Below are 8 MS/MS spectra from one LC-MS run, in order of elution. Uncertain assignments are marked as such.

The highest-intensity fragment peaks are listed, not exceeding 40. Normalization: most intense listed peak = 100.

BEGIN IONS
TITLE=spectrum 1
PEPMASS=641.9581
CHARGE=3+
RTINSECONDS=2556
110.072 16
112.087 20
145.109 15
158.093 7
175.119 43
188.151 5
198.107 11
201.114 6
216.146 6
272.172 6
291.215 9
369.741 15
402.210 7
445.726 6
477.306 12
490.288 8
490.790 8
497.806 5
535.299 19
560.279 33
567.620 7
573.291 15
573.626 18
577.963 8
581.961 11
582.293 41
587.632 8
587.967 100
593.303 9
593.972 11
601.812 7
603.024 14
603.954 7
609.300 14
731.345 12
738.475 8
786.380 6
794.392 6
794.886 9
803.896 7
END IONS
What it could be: {"(+144.10)-RM(+15.99)FGGS(+79.97)GTSSRPSSNR": 0.50, "(+144.10)-RM(+15.99)FGGSGT(+79.97)SSRPSSNR": 0.20, "(+144.10)-RM(+15.99)FGGSGTS(+79.97)SRPSSNR": 0.15}
Peak assignments, assuming the first:
175.119 → y1 +R
560.279 → y5
402.210 → y7^2+ +SR
445.726 → y8^2+ +S
158.093 → y1-17
786.380 → y7-17
609.300 → p-98^3+
112.087 → immonium R-17
145.109 → cleaved tag

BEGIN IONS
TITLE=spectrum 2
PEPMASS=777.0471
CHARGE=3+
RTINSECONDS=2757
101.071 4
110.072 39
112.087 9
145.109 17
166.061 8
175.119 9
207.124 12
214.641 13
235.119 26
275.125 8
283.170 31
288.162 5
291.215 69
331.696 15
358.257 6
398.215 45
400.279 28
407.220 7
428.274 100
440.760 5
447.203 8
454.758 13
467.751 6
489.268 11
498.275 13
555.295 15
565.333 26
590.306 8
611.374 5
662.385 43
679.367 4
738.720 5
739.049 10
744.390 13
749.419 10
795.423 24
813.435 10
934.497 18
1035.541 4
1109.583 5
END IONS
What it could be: {"(+144.10)-VRPNS(+79.97)DLSNSTGQSPHHK(+144.10)": 0.95}
Precursor mass error: -0.9 ppm
Peak assignments:
291.215 → y1 +K(+144.10)
428.274 → y2 +H
214.641 → y2^2+
565.333 → y3 +H
283.170 → y3^2+
662.385 → y4 +P
331.696 → y4^2+
749.419 → y5 +S
934.497 → y7 +GQ
467.751 → y7^2+
1035.541 → y8 +T
400.279 → b2 +(+144.10)-VR
611.374 → b4 +PN
447.203 → b6^2+ +S(+79.97)D
795.423 → b6-98
398.215 → b6-98^2+
454.758 → b7-98^2+
498.275 → b8-98^2+
1109.583 → b9-98
555.295 → b9-98^2+
744.390 → p-98^3+
207.124 → internal PH-28
235.119 → internal PH
275.125 → internal HH
101.071 → immonium Q
110.072 → immonium H
112.087 → immonium R-17
145.109 → cleaved tag

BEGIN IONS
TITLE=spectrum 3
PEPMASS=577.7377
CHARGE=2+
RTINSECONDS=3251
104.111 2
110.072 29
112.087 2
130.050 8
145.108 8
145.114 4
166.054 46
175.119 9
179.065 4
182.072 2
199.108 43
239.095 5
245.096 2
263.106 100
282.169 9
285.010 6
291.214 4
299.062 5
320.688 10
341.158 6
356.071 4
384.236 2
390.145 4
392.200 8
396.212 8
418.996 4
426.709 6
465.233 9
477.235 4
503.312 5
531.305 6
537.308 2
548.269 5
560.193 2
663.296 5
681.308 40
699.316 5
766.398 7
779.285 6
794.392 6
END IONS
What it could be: {"(+144.10)-HNS(+79.97)TDLPM(+15.99)": 0.70, "(+144.10)-HNST(+79.97)DLPM(+15.99)": 0.25}
Peak assignments, assuming the first:
166.054 → y1 +M(+15.99)
263.106 → y2 +P
282.169 → b1 +(+144.10)-H
396.212 → b2 +N
779.285 → b5 +S(+79.97)TD
390.145 → b5^2+
199.108 → y2-64
245.096 → y2-18
465.233 → b3-98
681.308 → b5-98
341.158 → b5-98^2+
794.392 → b6-98
110.072 → immonium H
145.108 → cleaved tag

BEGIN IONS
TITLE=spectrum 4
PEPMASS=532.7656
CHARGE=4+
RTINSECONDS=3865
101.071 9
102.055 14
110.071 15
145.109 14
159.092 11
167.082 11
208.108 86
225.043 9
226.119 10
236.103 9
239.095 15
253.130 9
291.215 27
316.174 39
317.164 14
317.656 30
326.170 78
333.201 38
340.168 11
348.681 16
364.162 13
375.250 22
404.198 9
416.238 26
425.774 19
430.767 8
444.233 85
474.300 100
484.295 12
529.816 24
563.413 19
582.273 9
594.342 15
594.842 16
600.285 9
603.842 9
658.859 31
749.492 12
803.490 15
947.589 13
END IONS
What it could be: {"(+144.10)-GGGQSS(+79.97)PQEEPTWK(+144.10)K(+144.10)": 0.90, "(+144.10)-GGGQS(+79.97)SPQEEPTWK(+144.10)K(+144.10)": 0.10}
Precursor mass error: -1.4 ppm
Peak assignments, assuming the first:
291.215 → y1 +K(+144.10)
563.413 → y2 +K(+144.10)
749.492 → y3 +W
375.250 → y3^2+
425.774 → y4^2+ +T
947.589 → y5 +P
474.300 → y5^2+
316.174 → b3 +(+144.10)-GGG
444.233 → b4 +Q
529.816 → y6-18^2+
594.342 → y7-18^2+
658.859 → y8-17^2+
600.285 → b6-98
416.238 → a4
226.119 → internal PQ
101.071 → immonium Q
102.055 → immonium E
159.092 → immonium W
145.109 → cleaved tag
594.842 → y7-18^2+ 13C

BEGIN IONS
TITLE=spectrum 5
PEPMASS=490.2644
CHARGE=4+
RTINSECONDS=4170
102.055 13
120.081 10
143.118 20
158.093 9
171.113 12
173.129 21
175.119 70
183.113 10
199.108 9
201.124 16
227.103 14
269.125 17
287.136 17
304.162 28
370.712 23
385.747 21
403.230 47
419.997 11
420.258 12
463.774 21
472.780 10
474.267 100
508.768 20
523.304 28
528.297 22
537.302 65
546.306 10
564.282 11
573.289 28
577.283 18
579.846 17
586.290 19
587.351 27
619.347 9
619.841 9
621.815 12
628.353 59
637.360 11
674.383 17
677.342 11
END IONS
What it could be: {"(+144.10)-RK(+144.10)QS(+79.97)SSEISLAVER": 0.80, "(+144.10)-RK(+144.10)QSSS(+79.97)EISLAVER": 0.10, "(+144.10)-RK(+144.10)QSS(+79.97)SEISLAVER": 0.05}
Peak assignments, assuming the first:
175.119 → y1 +R
304.162 → y2 +E
403.230 → y3 +V
474.267 → y4 +A
587.351 → y5 +L
674.383 → y6 +S
586.290 → b7^2+
158.093 → y1-17
287.136 → y2-17
385.747 → b4-98^2+
472.780 → b6-98^2+
537.302 → b7-98^2+
577.283 → b7-18^2+
637.360 → b9-98^2+
677.342 → b9-18^2+
143.118 → internal AV-28
171.113 → internal AV
173.129 → internal IS-28
183.113 → internal IS-18
201.124 → internal IS
102.055 → immonium E

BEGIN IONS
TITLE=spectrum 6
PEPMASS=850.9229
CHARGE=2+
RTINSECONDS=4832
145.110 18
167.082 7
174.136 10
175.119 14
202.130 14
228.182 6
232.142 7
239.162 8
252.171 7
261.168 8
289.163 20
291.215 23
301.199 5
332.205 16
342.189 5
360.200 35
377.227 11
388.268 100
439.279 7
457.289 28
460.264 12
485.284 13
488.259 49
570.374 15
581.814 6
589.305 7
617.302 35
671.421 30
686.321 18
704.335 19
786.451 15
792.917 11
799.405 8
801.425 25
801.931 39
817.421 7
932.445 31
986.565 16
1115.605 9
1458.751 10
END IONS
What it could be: {"(+144.10)-GSAQESLDTIS(+79.97)PK(+144.10)": 0.99}
Precursor mass error: +2.3 ppm
Peak assignments:
291.215 → y1 +K(+144.10)
388.268 → y2 +P
202.130 → b1 +(+144.10)-G
289.163 → b2 +S
360.200 → b3 +A
488.259 → b4 +Q
617.302 → b5 +E
704.335 → b6 +S
817.421 → b7 +L
932.445 → b8 +D
457.289 → y3-98
570.374 → y4-98
671.421 → y5-98
786.451 → y6-98
986.565 → y8-98
1115.605 → y9-98
342.189 → b3-18
686.321 → b6-18
799.405 → b7-18
174.136 → a1
261.168 → a2
332.205 → a3
460.264 → a4
589.305 → a5
801.931 → p-98^2+
145.110 → cleaved tag

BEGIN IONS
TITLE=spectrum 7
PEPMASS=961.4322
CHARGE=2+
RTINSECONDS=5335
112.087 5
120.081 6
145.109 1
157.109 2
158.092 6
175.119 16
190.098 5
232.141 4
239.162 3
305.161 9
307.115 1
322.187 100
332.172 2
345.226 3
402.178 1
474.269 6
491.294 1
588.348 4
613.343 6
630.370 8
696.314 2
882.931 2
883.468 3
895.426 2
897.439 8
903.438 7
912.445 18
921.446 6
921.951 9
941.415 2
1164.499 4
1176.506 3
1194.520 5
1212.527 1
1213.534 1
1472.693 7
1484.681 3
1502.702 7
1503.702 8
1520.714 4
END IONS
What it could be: {"(+144.10)-SLERPSS(+79.97)SASMAGDFR": 0.55, "(+144.10)-SLERPS(+79.97)SSASMAGDFR": 0.40}
Peak assignments, assuming the first:
175.119 → y1 +R
322.187 → y2 +F
696.314 → y6
941.415 → y9 +SAS
232.141 → b1 +(+144.10)-S
345.226 → b2 +L
474.269 → b3 +E
630.370 → b4 +R
157.109 → y1-18
158.092 → y1-17
305.161 → y2-17
1194.520 → y12-98
613.343 → b4-17
883.468 → b7-98
1502.702 → b14-98
912.445 → p-98^2+
112.087 → immonium R-17
120.081 → immonium F
145.109 → cleaved tag
1503.702 → b14-98 13C

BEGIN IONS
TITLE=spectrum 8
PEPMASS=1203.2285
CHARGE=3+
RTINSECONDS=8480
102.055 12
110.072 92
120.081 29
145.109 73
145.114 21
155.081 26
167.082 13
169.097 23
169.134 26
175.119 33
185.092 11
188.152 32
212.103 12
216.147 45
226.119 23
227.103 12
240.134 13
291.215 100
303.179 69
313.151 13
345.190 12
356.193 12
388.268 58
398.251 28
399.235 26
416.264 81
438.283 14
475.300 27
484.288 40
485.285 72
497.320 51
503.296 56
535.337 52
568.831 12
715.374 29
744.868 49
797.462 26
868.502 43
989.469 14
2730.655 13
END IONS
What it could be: {"(+144.10)-ASLSPDAS(+79.97)DFEHITADTPSRPLSATS(+79.97)NPFK(+144.10)": 0.25, "(+144.10)-ASLSPDAS(+79.97)DFEHITADTPSRPLS(+79.97)ATSNPFK(+144.10)": 0.15, "(+144.10)-ASLSPDAS(+79.97)DFEHITADTPS(+79.97)RPLSATSNPFK(+144.10)": 0.15, "(+144.10)-ASLSPDAS(+79.97)DFEHITADT(+79.97)PSRPLSATSNPFK(+144.10)": 0.10}
Peak assignments, assuming the first:
291.215 → y1 +K(+144.10)
438.283 → y2 +F
535.337 → y3 +P
216.147 → b1 +(+144.10)-A
303.179 → b2 +S
416.264 → b3 +L
503.296 → b4 +S
715.374 → b6 +PD
398.251 → b3-18
485.285 → b4-18
188.152 → a1
388.268 → a3
475.300 → a4
167.082 → internal SP-18
185.092 → internal SP
212.103 → internal NP
102.055 → immonium E
110.072 → immonium H
120.081 → immonium F
145.109 → cleaved tag

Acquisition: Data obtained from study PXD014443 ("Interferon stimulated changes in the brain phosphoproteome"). Taxonomy: Mus musculus. The study asks how type I interferon (IFN-α) changes protein phosphorylation in the brain. Primary mouse microglia and astrocytes were treated with IFN-α for 0, 5, 15 and 30 min, and cerebella of transgenic GIFN39 mice with brain-targeted IFN-α production were compared with wild-type mice. Conditions were multiplexed with isobaric labels, and peptides were split into phospho-enriched and non-phosphorylated populations with HILIC fractionation. Peptides were generated by digestion with trypsin. Acquisition instrument: Q Exactive.